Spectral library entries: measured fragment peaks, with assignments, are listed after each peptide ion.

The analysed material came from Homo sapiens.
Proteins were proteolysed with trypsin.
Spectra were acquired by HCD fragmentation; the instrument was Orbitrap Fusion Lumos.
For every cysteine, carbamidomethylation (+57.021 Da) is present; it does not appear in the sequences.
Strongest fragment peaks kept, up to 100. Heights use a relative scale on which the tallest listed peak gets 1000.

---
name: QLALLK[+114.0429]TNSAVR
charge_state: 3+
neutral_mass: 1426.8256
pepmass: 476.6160
ions:
- {mz: 129.0659, intensity: 52}
- {mz: 129.1020, intensity: 148}
- {mz: 141.1022, intensity: 60}
- {mz: 157.1331, intensity: 103, label: "int LA-CO"}
- {mz: 159.0915, intensity: 68}
- {mz: 175.1188, intensity: 193, label: "y1"}
- {mz: 178.2198, intensity: 576}
- {mz: 185.1276, intensity: 107, label: "int LA"}
- {mz: 196.1444, intensity: 97}
- {mz: 197.1280, intensity: 253}
- {mz: 199.1805, intensity: 63}
- {mz: 202.2632, intensity: 46}
- {mz: 214.1548, intensity: 266, label: "a2"}
- {mz: 216.1767, intensity: 43}
- {mz: 220.1394, intensity: 51}
- {mz: 224.1396, intensity: 110, label: "b2-H2O"}
- {mz: 232.1402, intensity: 88}
- {mz: 242.1505, intensity: 91, label: "b2"}
- {mz: 262.5773, intensity: 53}
- {mz: 271.1406, intensity: 135}
- {mz: 272.1003, intensity: 206}
- {mz: 274.1867, intensity: 94, label: "y2"}
- {mz: 291.1662, intensity: 133}
- {mz: 296.1612, intensity: 83, label: "b3-NH3"}
- {mz: 313.1891, intensity: 68, label: "b3"}
- {mz: 326.1802, intensity: 54}
- {mz: 345.2251, intensity: 220, label: "y3"}
- {mz: 356.2267, intensity: 53}
- {mz: 380.2660, intensity: 53}
- {mz: 381.2477, intensity: 153}
- {mz: 388.2229, intensity: 51}
- {mz: 402.2456, intensity: 123}
- {mz: 408.2598, intensity: 229, label: "b4-H2O"}
- {mz: 409.2484, intensity: 158, label: "b4-NH3"}
- {mz: 414.9031, intensity: 53}
- {mz: 416.7356, intensity: 96}
- {mz: 422.2078, intensity: 133}
- {mz: 426.2721, intensity: 60, label: "b4"}
- {mz: 432.2574, intensity: 557, label: "y4"}
- {mz: 432.5989, intensity: 126}
- {mz: 436.2438, intensity: 99, label: "y7-H2O^2"}
- {mz: 436.7371, intensity: 151, label: "y7-NH3^2"}
- {mz: 445.2474, intensity: 182, label: "y7^2"}
- {mz: 469.3150, intensity: 67, label: "int LLK[+114.0429]"}
- {mz: 492.7865, intensity: 126, label: "y8-H2O^2"}
- {mz: 493.3513, intensity: 66}
- {mz: 501.7899, intensity: 269, label: "y8^2"}
- {mz: 521.3467, intensity: 237, label: "b5-H2O"}
- {mz: 522.3382, intensity: 96}
- {mz: 529.2747, intensity: 61, label: "y5-NH3"}
- {mz: 536.8256, intensity: 93}
- {mz: 538.3707, intensity: 202}
- {mz: 546.3013, intensity: 551, label: "y5"}
- {mz: 549.3176, intensity: 107}
- {mz: 603.3267, intensity: 54}
- {mz: 629.3428, intensity: 56, label: "y6-H2O"}
- {mz: 630.3221, intensity: 155, label: "y6-NH3"}
- {mz: 647.3483, intensity: 1000, label: "y6"}
- {mz: 832.4696, intensity: 71}
- {mz: 889.4853, intensity: 211, label: "y7"}
- {mz: 1002.5677, intensity: 109, label: "y8"}
Conf.: almost certain, 99%

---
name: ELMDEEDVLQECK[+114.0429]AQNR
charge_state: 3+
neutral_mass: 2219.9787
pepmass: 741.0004
ions:
- {mz: 178.2148, intensity: 1000}
- {mz: 187.6864, intensity: 54}
- {mz: 189.6020, intensity: 47}
- {mz: 197.1277, intensity: 139}
- {mz: 215.1389, intensity: 302, label: "a2"}
- {mz: 223.3620, intensity: 53}
- {mz: 225.1237, intensity: 67, label: "b2-H2O"}
- {mz: 243.1337, intensity: 130, label: "b2"}
- {mz: 245.0761, intensity: 91, label: "int DE"}
- {mz: 247.0753, intensity: 111, label: "int MD"}
- {mz: 250.7468, intensity: 52}
- {mz: 272.1718, intensity: 167}
- {mz: 286.5586, intensity: 58}
- {mz: 289.1613, intensity: 73, label: "y2"}
- {mz: 324.5349, intensity: 58}
- {mz: 355.7564, intensity: 61}
- {mz: 374.1184, intensity: 84, label: "int DEE"}
- {mz: 417.2168, intensity: 94, label: "y3"}
- {mz: 482.2185, intensity: 54}
- {mz: 488.2597, intensity: 157, label: "y4"}
- {mz: 489.1510, intensity: 102}
- {mz: 546.7680, intensity: 61}
- {mz: 565.2606, intensity: 94, label: "y8-H2O^2"}
- {mz: 630.8116, intensity: 110, label: "y9^2"}
- {mz: 680.3470, intensity: 57, label: "y10^2"}
- {mz: 730.3958, intensity: 58, label: "y5"}
- {mz: 867.4022, intensity: 69}
- {mz: 890.4290, intensity: 166, label: "y6"}
- {mz: 891.4179, intensity: 74}
- {mz: 924.4099, intensity: 80, label: "y14^2"}
- {mz: 924.9094, intensity: 119, label: "y14^2 isotope"}
- {mz: 990.4325, intensity: 114}
- {mz: 1019.4725, intensity: 333, label: "y7"}
- {mz: 1130.5024, intensity: 111, label: "y8-NH3"}
- {mz: 1147.5298, intensity: 350, label: "y8"}
- {mz: 1149.5109, intensity: 68}
- {mz: 1260.6091, intensity: 171, label: "y9"}
- {mz: 1311.6686, intensity: 67}
Conf.: almost certain, 99%

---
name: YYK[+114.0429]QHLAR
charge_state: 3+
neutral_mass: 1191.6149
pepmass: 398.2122
ions:
- {mz: 110.0709, intensity: 69, label: "immonium H"}
- {mz: 115.0499, intensity: 56}
- {mz: 119.0487, intensity: 55}
- {mz: 120.0804, intensity: 147}
- {mz: 121.6082, intensity: 16}
- {mz: 129.1017, intensity: 137}
- {mz: 130.0853, intensity: 25}
- {mz: 136.0753, intensity: 1000, label: "immonium Y"}
- {mz: 136.0854, intensity: 14}
- {mz: 136.0876, intensity: 32}
- {mz: 141.1019, intensity: 99}
- {mz: 147.1124, intensity: 40}
- {mz: 157.1332, intensity: 19}
- {mz: 169.4548, intensity: 21}
- {mz: 172.0711, intensity: 20}
- {mz: 175.1185, intensity: 156, label: "y1"}
- {mz: 178.2108, intensity: 114}
- {mz: 214.1182, intensity: 46}
- {mz: 226.1554, intensity: 40}
- {mz: 244.1651, intensity: 57}
- {mz: 246.1559, intensity: 148, label: "y2"}
- {mz: 271.1392, intensity: 65}
- {mz: 299.1395, intensity: 142, label: "a2"}
- {mz: 320.8569, intensity: 24}
- {mz: 338.1788, intensity: 23}
- {mz: 359.2407, intensity: 163, label: "y3"}
- {mz: 362.1845, intensity: 25}
- {mz: 375.8827, intensity: 29}
- {mz: 376.7329, intensity: 32}
- {mz: 383.2083, intensity: 42}
- {mz: 405.2410, intensity: 132}
- {mz: 433.7507, intensity: 63, label: "y6^2"}
- {mz: 458.2607, intensity: 47}
- {mz: 486.7749, intensity: 112}
- {mz: 496.3002, intensity: 260, label: "y4"}
- {mz: 506.2677, intensity: 32}
- {mz: 515.2802, intensity: 41, label: "y7^2"}
- {mz: 540.2866, intensity: 35}
- {mz: 606.3456, intensity: 35}
- {mz: 607.3356, intensity: 74, label: "y5-NH3"}
- {mz: 624.3586, intensity: 238, label: "y5"}
- {mz: 673.1820, intensity: 29}
- {mz: 752.4592, intensity: 28}
Conf.: almost certain, 99%

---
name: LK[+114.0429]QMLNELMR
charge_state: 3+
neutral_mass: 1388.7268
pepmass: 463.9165
ions:
- {mz: 128.0815, intensity: 44}
- {mz: 129.0651, intensity: 52}
- {mz: 129.1019, intensity: 96}
- {mz: 130.0866, intensity: 46}
- {mz: 136.0759, intensity: 56}
- {mz: 137.1114, intensity: 30}
- {mz: 141.1018, intensity: 42}
- {mz: 146.0919, intensity: 52}
- {mz: 147.1123, intensity: 102}
- {mz: 158.0917, intensity: 47, label: "y1-NH3"}
- {mz: 158.8812, intensity: 34}
- {mz: 159.0912, intensity: 55}
- {mz: 175.1186, intensity: 296, label: "y1"}
- {mz: 178.2148, intensity: 323}
- {mz: 182.8307, intensity: 37}
- {mz: 183.1115, intensity: 54}
- {mz: 185.1645, intensity: 231}
- {mz: 197.1267, intensity: 37}
- {mz: 201.1228, intensity: 220}
- {mz: 213.1586, intensity: 71}
- {mz: 218.0043, intensity: 36}
- {mz: 229.1194, intensity: 84}
- {mz: 244.0921, intensity: 105, label: "int NE"}
- {mz: 261.6552, intensity: 99}
- {mz: 263.4865, intensity: 35}
- {mz: 270.1682, intensity: 203}
- {mz: 271.1398, intensity: 74}
- {mz: 277.1787, intensity: 38}
- {mz: 289.1322, intensity: 79, label: "y2-NH3"}
- {mz: 294.1696, intensity: 118}
- {mz: 304.2001, intensity: 76}
- {mz: 306.1595, intensity: 335, label: "y2"}
- {mz: 314.6386, intensity: 78}
- {mz: 328.1864, intensity: 70}
- {mz: 335.1744, intensity: 124}
- {mz: 340.1505, intensity: 43}
- {mz: 342.0185, intensity: 86}
- {mz: 343.0178, intensity: 88}
- {mz: 356.2297, intensity: 71, label: "b2"}
- {mz: 357.1277, intensity: 46}
- {mz: 357.1765, intensity: 126, label: "int LNE"}
- {mz: 359.0299, intensity: 106}
- {mz: 360.0286, intensity: 217}
- {mz: 361.0274, intensity: 248}
- {mz: 394.2440, intensity: 96}
- {mz: 399.2014, intensity: 43}
- {mz: 419.2437, intensity: 361, label: "y3"}
- {mz: 430.0891, intensity: 93}
- {mz: 431.0875, intensity: 234}
- {mz: 467.2613, intensity: 43, label: "b3-NH3"}
- {mz: 469.2848, intensity: 38}
- {mz: 484.2887, intensity: 302, label: "b3"}
- {mz: 486.2462, intensity: 47}
- {mz: 502.2471, intensity: 91, label: "int K[+114.0429]QM"}
- {mz: 512.2287, intensity: 73}
- {mz: 530.2496, intensity: 75}
- {mz: 543.3861, intensity: 51}
- {mz: 548.2868, intensity: 417, label: "y4"}
- {mz: 552.3513, intensity: 53}
- {mz: 558.2821, intensity: 51}
- {mz: 577.3140, intensity: 115}
- {mz: 597.3241, intensity: 48, label: "b4-H2O"}
- {mz: 598.3020, intensity: 82, label: "b4-NH3"}
- {mz: 615.3290, intensity: 400, label: "b4"}
- {mz: 627.2963, intensity: 44}
- {mz: 645.3045, intensity: 274, label: "y5-NH3"}
- {mz: 662.3298, intensity: 1000, label: "y5"}
- {mz: 667.2979, intensity: 66}
- {mz: 673.2984, intensity: 130}
- {mz: 690.3939, intensity: 73}
- {mz: 711.3933, intensity: 54, label: "b5-NH3"}
- {mz: 728.4150, intensity: 55, label: "b5"}
- {mz: 758.3834, intensity: 125, label: "y6-NH3"}
- {mz: 775.4146, intensity: 153, label: "y6"}
- {mz: 785.5237, intensity: 60}
- {mz: 802.4362, intensity: 50}
- {mz: 818.4632, intensity: 47}
- {mz: 819.4543, intensity: 97}
- {mz: 825.4461, intensity: 45}
- {mz: 889.4462, intensity: 44}
- {mz: 930.4821, intensity: 92}
- {mz: 946.5435, intensity: 43}
- {mz: 947.5121, intensity: 43}
- {mz: 1091.4657, intensity: 47}
Conf.: almost certain, 99%